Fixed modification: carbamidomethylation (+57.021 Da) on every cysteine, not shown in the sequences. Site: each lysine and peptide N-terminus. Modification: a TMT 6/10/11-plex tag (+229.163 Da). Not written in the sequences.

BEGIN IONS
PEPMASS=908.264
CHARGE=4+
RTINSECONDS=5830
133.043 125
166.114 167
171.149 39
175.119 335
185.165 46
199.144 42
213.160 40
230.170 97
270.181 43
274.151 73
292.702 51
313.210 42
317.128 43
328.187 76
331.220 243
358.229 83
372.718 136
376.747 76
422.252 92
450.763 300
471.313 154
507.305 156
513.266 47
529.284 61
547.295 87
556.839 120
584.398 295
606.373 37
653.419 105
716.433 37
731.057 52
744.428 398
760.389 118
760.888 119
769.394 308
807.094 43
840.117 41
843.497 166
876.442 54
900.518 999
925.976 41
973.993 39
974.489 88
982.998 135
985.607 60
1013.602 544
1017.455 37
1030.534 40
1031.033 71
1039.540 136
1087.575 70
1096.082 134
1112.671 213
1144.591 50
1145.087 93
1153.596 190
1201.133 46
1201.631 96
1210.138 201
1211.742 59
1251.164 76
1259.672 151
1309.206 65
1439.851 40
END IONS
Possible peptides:
1. QILCVGLVVLDIINVVDKYPEEDTDRR 99%
Modified residues: only the fixed ones | Bond coverage: 20 of 26 | Source protein: Ketohexokinase (Khk, P97328) | Taxon: Mus musculus | Observed mass: 3629.027 Da | Order not fixed by the main ion series: V16-D17, K18-Y19, P20-D23, T24-D25
Peaks accounted for: 175.119 y1+, 331.220 y2+, 166.114 y2++, 547.295 y4+, 274.151 y4++, 1017.455 y8+, 769.394 y10++, 513.266 y10+++, 876.442 y12++, 925.976 y13++, 982.998 y14++, 1039.540 y15++, 1096.082 y16++, 731.057 y16+++, 1153.596 y17++, 1210.138 y18++, 807.094 y18+++, 1259.672 y19++, 840.117 y19+++, 1309.206 y20++, 358.229 b1+, 471.313 b2+, 584.398 b3+, 744.428 b4+, 843.497 b5+, 900.518 b6+, 1013.602 b7+, 1112.671 b8+, 1211.742 b9+, 1439.851 b11+, 313.210 y2-H2O+, 529.284 y4-H2O+, 760.389 y10-H2O++, 760.888 y10-NH3++, 973.993 y14-H2O++, 974.489 y14-NH3++, 1030.534 y15-H2O++, 1031.033 y15-NH3++, 1087.575 y16-NH3++, 1144.591 y17-H2O++, 1145.087 y17-NH3++, 1201.133 y18-H2O++, 1201.631 y18-NH3++, 1251.164 y19-NH3++, 716.433 a4+, 985.607 a7+, 171.149 int(VV-CO), 185.165 int(LV-CO), 199.144 int(VV), 213.160 int(LV), 270.181 int(VGL), 317.128 int(CVG), 328.187 int(VLD), 133.043 immonium C(cam), 230.170 cleaved tag

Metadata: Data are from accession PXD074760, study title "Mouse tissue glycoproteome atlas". Sample from Mus musculus. Sample conditions: strain: C57BL/6N; material: small intestine; extract: glycopeptide enriched (ZIC-HILIC); sex: 5 male and 5 female mice plus pooled reference in one TMT set. Digest: trypsin. Which instrument and fragmentation? Orbitrap Exploris 240 and HCD.